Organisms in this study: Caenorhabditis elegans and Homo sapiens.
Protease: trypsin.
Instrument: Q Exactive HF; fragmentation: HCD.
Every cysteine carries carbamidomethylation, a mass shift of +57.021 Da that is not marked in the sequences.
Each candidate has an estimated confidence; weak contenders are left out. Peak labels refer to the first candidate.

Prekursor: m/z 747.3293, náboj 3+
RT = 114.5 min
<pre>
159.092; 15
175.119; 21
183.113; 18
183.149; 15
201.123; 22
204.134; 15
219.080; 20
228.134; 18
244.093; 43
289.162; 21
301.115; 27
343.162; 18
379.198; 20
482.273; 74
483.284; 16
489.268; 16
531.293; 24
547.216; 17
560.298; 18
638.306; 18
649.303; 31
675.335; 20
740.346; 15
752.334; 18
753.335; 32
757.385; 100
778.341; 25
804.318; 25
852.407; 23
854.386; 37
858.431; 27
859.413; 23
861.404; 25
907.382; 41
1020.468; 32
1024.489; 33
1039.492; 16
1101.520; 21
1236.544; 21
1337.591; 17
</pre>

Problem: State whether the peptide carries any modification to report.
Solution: Yes, list oxidation on M1.

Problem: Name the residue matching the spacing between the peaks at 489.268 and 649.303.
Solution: With a residue mass of 160.031, cysteine (C) with carbamidomethylation matches the gap of 160.035.

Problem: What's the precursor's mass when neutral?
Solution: Evaluating 3 × (m/z − 1.00728) gives 2238.966 Da.

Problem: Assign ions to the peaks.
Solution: 219.080 b2 | 228.134 internal GGL | 343.162 internal GGLD | 489.268 y5 | 547.216 b6 | 649.303 y6 | 778.341 y7 | 804.318 b8 | 907.382 y8 | 1020.468 y9 | 1236.544 y11 | 1337.591 y12

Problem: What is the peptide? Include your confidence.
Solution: M(ox)AGEAAEQVTSEIEECGGLDK
Chance of being right: 0.99
Close rivals: none found

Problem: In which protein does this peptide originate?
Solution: Importin subunit alpha-3 (ima-3, Q19969, Caenorhabditis elegans), residues 434 to 454 (not unique: other genes encoding it, 1).

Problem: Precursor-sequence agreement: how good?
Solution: +1.8 ppm, based on a calculated m/z of 747.3280.

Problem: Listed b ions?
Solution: b2, b6 and b8.

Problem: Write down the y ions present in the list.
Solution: y5, y6, y7, y8, y9, y11 and y12.